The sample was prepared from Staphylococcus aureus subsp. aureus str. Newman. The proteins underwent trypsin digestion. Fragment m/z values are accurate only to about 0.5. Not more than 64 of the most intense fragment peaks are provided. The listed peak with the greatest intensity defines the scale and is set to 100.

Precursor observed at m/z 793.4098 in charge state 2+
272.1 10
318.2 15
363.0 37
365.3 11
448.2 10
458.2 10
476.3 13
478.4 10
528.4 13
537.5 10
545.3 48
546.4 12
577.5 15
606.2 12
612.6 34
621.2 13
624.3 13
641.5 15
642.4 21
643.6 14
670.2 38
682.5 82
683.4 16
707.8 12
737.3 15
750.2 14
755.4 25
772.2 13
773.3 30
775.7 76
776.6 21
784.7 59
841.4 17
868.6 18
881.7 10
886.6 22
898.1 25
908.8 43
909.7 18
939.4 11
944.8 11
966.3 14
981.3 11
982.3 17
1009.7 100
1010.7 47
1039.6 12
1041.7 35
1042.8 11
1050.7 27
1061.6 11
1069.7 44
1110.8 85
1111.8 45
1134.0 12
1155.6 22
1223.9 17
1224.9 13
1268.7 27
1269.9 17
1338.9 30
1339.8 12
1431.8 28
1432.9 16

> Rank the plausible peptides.
SC(cam)DLTTILHNLYK(+8) - firm, 99%

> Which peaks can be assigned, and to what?
318.2 [y2] | 363.0 [b3] | 448.2 [a4] | 458.2 [b4-H2O] | 476.3 [b4] | 528.4 [y4-NH3] | 545.3 [y4] | 546.4 [y4 M+1] | 577.5 [b5] | 612.6 [y10++] | 670.2 [y11++] | 682.5 [y5] | 683.4 [y5 M+1] | 750.2 [y12++] | 773.3 [b7-H2O] | 784.7 [p-H2O++] | 886.6 [b8-H2O] | 908.8 [y7] | 909.7 [y7 M+1] | 1009.7 [y8] | 1010.7 [y8 M+1] | 1041.7 [b9] | 1042.8 [b9 M+1] | 1110.8 [y9] | 1111.8 [y9 M+1] | 1155.6 [b10] | 1223.9 [y10] | 1224.9 [y10 M+1] | 1268.7 [b11] | 1269.9 [b11 M+1] | 1338.9 [y11] | 1339.8 [y11 M+1] | 1431.8 [b12] | 1432.9 [b12 M+1]